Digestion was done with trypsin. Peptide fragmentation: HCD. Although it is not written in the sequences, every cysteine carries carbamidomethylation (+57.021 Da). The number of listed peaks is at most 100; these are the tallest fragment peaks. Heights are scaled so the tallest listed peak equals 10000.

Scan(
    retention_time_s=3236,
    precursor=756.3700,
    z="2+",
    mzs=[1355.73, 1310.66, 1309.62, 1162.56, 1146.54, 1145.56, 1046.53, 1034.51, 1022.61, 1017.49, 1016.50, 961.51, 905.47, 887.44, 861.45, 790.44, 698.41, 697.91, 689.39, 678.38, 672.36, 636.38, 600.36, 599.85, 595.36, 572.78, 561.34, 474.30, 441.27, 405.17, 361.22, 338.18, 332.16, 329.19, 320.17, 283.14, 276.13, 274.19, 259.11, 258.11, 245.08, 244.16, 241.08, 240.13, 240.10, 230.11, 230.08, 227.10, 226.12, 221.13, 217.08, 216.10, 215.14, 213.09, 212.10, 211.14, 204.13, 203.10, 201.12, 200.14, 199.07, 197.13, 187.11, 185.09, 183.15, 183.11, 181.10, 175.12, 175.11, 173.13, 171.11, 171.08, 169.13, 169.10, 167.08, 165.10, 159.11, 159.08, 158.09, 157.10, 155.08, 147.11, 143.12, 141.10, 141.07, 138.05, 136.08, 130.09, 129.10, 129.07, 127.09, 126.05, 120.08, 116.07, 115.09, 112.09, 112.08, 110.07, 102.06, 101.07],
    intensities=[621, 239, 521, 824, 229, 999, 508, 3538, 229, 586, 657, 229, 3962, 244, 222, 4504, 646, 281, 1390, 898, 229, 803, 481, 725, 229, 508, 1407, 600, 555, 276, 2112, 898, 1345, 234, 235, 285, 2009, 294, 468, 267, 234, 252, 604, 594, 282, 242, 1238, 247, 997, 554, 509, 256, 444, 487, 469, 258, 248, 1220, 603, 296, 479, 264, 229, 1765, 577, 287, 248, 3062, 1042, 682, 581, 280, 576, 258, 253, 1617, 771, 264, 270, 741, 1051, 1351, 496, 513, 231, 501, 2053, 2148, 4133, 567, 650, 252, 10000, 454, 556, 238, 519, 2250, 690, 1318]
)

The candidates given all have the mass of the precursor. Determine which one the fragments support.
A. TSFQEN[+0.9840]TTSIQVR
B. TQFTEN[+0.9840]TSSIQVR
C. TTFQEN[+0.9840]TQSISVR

Option: C; peptide: TTFQEN[+0.9840]TQSISVR. Matched b and y ion counts: 2 for A, 7 for B and 12 for C.

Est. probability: 99%
Labelled peaks:
mz,ion
175.12,y1
274.19,y2
361.22,y3
474.30,y4
561.34,y5
689.39,y6
790.44,y7
905.47,y8
1034.51,y9
1162.56,y10
1309.62,y11
203.10,b2
158.09,y1-NH3
672.36,y6-NH3
887.44,y8-H2O
1016.50,y9-H2O
1017.49,y9-NH3
1145.56,y10-NH3
572.78,y10-H2O^2
185.09,b2-H2O
332.16,b3-H2O
175.11,a2
159.11,internal SV-CO
169.10,internal SV-H2O
173.13,internal SI-CO
183.11,internal SI-H2O
187.11,internal SV
199.07,internal N[+0.9840]T-H2O
201.12,internal SI
212.10,internal TQ-H2O
216.10,internal QS
217.08,internal N[+0.9840]T
230.11,internal TQ
240.10,internal QE-H2O
245.08,internal EN[+0.9840]
258.11,internal QE
276.13,internal FQ
101.07,imm. Q
102.06,imm. E
112.09,imm. R-NH3
120.08,imm. F